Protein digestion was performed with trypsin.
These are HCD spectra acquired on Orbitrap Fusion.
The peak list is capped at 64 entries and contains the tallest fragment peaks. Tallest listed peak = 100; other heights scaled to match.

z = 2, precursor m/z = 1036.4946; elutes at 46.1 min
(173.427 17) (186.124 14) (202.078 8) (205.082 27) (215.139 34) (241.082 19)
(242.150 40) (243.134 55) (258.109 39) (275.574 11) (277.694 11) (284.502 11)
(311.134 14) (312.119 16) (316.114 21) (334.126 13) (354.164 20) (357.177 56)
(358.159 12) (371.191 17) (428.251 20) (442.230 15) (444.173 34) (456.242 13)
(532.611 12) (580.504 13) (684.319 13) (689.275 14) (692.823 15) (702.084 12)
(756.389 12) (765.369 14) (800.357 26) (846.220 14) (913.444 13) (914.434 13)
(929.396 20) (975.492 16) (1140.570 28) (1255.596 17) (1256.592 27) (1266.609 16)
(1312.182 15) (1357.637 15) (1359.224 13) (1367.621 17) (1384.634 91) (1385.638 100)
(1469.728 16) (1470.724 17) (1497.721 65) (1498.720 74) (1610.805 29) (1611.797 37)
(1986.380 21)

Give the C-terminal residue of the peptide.
D (aspartate).

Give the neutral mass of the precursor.
2070.975 Da, calculated as (m/z − 1.00728) × 2.

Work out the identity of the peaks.
205.082 is y2; 215.139 is a2; 242.150 is internal LQ; 243.134 is b2; 258.109 is internal QE; 316.114 is y3-H2O; 334.126 is y3; 357.177 is b3; 358.159 is internal DEI; 371.191 is internal LQE; 428.251 is a4; 442.230 is internal LQEA; 444.173 is y4-H2O; 456.242 is b4; 692.823 is b12 2+; 975.492 is b9-H2O; 1140.570 is b10; 1255.596 is b11; 1256.592 is b11 isotope; 1367.621 is b12-NH3; 1384.634 is b12; 1385.638 is b12 isotope; 1469.728 is a13; 1470.724 is a13 isotope; 1497.721 is b13; 1498.720 is b13 isotope; 1610.805 is b14; 1611.797 is b14 isotope

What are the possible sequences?
IENVEGLTHFDEILQEAD, 0.99

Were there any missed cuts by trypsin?
None were missed.